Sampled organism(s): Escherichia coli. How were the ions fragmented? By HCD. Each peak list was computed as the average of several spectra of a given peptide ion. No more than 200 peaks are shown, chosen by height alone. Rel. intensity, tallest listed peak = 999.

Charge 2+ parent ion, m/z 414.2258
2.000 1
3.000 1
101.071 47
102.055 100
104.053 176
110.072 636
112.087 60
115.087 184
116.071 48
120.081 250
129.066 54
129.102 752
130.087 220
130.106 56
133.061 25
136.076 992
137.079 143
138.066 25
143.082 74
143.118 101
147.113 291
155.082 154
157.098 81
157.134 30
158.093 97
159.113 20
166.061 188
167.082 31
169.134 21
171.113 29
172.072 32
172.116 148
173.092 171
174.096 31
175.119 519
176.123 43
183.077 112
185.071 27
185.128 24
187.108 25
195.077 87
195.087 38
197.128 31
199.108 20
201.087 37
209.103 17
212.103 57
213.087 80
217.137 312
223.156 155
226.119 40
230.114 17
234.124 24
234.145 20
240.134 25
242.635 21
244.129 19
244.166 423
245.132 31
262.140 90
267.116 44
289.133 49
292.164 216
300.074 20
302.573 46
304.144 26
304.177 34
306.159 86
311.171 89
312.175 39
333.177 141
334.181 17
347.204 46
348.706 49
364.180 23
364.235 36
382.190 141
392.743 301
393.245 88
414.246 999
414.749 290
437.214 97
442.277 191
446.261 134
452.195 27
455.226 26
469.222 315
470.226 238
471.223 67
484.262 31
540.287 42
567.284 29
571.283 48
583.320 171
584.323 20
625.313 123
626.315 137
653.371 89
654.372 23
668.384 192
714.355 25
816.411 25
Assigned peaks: y1 +K at 147.113, y2 +D at 262.140, y3 +A at 333.177, y4 +I at 446.261, y5 +H at 583.320, y5^2 at 292.164, y6^2 +L at 348.706, b2 +ML at 245.132, b3 +H at 382.190, y1-H2O at 129.102, y1-NH3 at 130.087, y2-H2O at 244.129, b3-H2O at 364.180, a2 at 217.137, int LHI at 364.235, int HIAD at 437.214, imm(M) at 104.053, imm(H) at 110.072, y1-H2O iso1 at 130.106, y3 iso1 at 334.181, y5 iso1 at 584.323
Best candidate: MLHIADK - 99%
Calculated monoisotopic mass: 826.4371 Da; Backbone bonds with an ion: 6 of 6; Stretches of unproven order: none